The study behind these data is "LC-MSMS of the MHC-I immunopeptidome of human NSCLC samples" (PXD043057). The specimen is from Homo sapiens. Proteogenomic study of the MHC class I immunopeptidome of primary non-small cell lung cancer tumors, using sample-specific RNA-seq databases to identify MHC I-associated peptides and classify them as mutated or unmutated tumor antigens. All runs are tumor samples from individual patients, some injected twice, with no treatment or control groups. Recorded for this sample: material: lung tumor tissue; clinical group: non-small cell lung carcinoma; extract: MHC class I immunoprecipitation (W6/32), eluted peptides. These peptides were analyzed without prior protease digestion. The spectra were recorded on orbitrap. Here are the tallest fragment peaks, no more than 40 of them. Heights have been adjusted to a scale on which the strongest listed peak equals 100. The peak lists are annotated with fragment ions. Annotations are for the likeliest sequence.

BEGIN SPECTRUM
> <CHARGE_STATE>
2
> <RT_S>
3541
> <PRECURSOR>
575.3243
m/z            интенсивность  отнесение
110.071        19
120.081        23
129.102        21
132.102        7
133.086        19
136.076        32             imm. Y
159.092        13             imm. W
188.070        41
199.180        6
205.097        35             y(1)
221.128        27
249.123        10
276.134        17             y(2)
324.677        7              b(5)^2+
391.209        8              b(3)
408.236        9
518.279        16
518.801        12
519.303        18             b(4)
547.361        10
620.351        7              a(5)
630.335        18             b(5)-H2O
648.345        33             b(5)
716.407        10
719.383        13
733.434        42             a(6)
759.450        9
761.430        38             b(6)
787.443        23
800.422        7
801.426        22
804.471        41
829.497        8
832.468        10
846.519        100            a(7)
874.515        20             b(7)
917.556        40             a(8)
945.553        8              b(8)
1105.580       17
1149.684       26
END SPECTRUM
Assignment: RYAKELLAW (secure)
Chemical formula: C55H84N14O13
Cleavages seen: 6 of 8
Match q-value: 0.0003
Protein: GEM-interacting protein (GMIP, Q9P107)
Residues: 106-114